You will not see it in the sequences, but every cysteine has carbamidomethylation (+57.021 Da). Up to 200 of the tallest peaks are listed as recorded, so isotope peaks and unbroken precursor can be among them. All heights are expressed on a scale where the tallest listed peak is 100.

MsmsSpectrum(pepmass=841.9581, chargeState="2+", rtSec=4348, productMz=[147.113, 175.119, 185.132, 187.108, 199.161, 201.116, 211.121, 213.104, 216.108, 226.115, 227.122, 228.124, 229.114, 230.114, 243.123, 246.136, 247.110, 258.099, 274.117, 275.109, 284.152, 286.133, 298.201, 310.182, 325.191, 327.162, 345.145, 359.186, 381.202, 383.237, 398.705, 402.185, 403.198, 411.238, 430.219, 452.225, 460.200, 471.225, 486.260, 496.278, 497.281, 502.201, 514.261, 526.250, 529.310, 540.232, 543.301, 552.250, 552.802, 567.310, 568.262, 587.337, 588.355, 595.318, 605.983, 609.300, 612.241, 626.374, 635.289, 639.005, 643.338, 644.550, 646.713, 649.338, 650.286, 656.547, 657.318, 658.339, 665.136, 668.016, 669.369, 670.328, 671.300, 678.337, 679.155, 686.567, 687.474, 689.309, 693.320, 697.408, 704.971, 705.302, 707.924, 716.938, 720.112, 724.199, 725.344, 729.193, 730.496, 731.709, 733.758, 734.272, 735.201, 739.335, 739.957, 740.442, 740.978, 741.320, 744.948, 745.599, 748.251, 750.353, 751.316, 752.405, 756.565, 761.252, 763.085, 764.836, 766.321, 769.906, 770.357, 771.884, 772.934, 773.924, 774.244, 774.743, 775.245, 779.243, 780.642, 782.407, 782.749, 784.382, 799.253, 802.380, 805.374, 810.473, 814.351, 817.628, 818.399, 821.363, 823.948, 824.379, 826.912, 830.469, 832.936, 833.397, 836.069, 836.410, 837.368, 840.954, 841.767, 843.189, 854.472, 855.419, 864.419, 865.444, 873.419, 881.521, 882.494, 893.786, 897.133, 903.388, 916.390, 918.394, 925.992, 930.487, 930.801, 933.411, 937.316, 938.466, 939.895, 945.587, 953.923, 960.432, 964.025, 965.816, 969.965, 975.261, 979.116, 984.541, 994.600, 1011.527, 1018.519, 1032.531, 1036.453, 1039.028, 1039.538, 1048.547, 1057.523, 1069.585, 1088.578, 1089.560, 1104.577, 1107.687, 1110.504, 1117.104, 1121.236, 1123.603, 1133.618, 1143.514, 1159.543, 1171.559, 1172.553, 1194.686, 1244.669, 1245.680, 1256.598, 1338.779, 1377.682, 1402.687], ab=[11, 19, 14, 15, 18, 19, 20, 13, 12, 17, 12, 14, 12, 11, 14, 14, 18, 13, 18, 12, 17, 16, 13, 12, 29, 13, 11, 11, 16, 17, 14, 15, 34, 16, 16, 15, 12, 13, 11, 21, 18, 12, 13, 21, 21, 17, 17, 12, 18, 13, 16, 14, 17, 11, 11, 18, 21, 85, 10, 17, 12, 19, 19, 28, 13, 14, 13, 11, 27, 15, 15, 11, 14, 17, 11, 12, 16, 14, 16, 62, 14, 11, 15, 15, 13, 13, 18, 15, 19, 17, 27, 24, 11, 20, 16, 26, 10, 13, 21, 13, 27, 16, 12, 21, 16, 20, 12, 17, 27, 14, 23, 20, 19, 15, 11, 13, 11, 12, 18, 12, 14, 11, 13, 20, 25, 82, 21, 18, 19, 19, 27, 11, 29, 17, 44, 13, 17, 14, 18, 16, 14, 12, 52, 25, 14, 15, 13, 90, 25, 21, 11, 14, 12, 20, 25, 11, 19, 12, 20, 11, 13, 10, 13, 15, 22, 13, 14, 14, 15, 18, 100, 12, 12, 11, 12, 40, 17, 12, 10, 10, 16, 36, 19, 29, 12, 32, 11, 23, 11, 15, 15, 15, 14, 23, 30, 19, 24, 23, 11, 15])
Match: DTGAGSSLLALAPLGPSR (firm, 99%)
Molecular formula: C72H123N21O25; Calculated monoisotopic mass: 1681.8999 Da; Backbone bonds with an ion: 9 of 17; Neutral mass: 1681.902 Da; Stretches of unproven order: D1-A4, G5-S7, L14-S17
Peak annotations:
* 175.12 = y1
* 230.11 = TGA internal
* 345.15 = b4
* 529.31 = y5
* 626.37 = y6
* 671.30 = b8-H2O
* 689.31 = b8
* 697.41 = y7
* 784.38 = b9-H2O
* 802.38 = b9
* 810.47 = y8
* 832.94 = precursor-H2O^2
* 855.42 = b10-H2O
* 873.42 = b10
* 881.52 = y9
* 994.60 = y10
* 1107.69 = y11
* 1338.78 = y14

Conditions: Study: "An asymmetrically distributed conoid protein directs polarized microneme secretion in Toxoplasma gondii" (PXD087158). The sample under study is from Toxoplasma gondii ME49. The sample: extract: streptavidin enrichment of biotinylated proteins, in-gel tryptic digest. The digesting enzyme was trypsin.